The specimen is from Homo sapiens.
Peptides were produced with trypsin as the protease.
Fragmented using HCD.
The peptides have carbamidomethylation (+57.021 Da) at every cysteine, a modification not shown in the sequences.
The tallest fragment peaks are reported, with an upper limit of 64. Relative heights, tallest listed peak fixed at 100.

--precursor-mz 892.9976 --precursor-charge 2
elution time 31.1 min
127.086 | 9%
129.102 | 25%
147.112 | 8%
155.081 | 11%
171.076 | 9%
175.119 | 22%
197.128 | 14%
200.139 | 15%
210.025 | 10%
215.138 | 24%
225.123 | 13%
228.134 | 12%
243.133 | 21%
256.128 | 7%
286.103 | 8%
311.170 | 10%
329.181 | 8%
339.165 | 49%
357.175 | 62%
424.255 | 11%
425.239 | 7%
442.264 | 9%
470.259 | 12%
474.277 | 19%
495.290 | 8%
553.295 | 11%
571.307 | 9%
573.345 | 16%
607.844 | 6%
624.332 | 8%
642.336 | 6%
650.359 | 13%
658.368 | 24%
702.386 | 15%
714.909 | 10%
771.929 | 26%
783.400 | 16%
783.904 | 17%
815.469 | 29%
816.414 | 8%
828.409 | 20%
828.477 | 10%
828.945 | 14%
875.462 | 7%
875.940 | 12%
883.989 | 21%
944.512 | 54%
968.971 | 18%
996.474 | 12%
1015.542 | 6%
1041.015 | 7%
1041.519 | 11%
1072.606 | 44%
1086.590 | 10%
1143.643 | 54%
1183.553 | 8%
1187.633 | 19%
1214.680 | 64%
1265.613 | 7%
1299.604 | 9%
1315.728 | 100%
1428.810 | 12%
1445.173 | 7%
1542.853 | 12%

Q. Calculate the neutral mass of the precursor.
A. 1783.981 Da; that is (m/z − 1.00728) times 2.

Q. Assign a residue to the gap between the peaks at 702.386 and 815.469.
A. Difference 113.083, in line with leucine or isoleucine (L/I) (residue mass 113.084).

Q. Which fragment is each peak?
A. 129.102 y(1)-18; 147.112 y(1); 200.139 AK internal; 215.138 a(2); 225.123 b(2)-18; 228.134 LN internal; 243.133 b(2); 329.181 a(3); 339.165 b(3)-18; 357.175 b(3); 442.264 a(4); 470.259 b(4); 474.277 y(5); 553.295 b(5)-18; 571.307 b(5); 573.345 y(6); 607.844 y(12)(2+); 624.332 b(6)-18; 658.368 y(13)(2+); 702.386 y(7); 714.909 y(14)(2+); 771.929 y(15)(2+); 815.469 y(8); 828.477 y(16)(2+); 883.989 p-18(2+); 944.512 y(9); 1072.606 y(10); 1143.643 y(11); 1214.680 y(12); 1315.728 y(13); 1428.810 y(14); 1542.853 y(15)

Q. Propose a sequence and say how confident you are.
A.
- ELNITAAKEIEVGGGRK [confident]

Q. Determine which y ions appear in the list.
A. y1, y5, y6, y7, y8, y9, y10, y11, y12, y13, y14, y15 and y16.